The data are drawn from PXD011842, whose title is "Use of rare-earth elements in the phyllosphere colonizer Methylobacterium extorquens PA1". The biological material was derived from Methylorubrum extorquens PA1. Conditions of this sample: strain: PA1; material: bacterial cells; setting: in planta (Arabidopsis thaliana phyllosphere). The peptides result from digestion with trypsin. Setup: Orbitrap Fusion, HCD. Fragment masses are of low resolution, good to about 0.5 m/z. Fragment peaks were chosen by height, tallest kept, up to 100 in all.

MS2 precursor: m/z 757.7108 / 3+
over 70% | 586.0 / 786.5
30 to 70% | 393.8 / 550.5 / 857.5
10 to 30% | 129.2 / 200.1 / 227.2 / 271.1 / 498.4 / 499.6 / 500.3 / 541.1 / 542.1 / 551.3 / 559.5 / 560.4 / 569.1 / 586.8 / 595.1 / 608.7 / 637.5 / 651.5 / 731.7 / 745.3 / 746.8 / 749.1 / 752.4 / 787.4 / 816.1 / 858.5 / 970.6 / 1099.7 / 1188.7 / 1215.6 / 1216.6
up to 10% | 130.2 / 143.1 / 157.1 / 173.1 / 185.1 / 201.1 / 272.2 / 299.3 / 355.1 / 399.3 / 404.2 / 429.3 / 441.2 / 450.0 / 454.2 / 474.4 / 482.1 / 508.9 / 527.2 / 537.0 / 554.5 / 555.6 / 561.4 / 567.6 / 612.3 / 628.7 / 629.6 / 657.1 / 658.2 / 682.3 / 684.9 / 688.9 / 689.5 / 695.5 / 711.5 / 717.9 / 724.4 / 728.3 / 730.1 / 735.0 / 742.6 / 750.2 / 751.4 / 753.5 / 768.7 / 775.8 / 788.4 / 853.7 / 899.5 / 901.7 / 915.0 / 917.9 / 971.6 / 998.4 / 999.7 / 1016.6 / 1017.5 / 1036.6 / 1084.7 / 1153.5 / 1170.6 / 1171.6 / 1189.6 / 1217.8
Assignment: SPEWNSDTVTAILAPEGVDAAK
Match probability: 99%
Chemical formula: C99H155N25O36 | Precursor error: +1.7 ppm | Matched intensity: 38% | Measured neutral mass: 2270.111 Da | Order taken from the database: S1-P2, E3-V9, T10-A11, G17-V18, D19-K22
Identified fragments:
129.2  y1-18
157.1  a2
185.1  b2
393.8  y8(2+)
404.2  y4
429.3  y9(2+)
560.4  y6
586.0  b11-18(2+)
595.1  b11(2+)
651.5  b12(2+)
689.5  y7
786.5  y8
787.4  y8 13C
857.5  y9
858.5  y9 13C
899.5  b8-18
970.6  y10
971.6  y10 13C
1016.6  b9
1188.7  b11
1189.6  b11 13C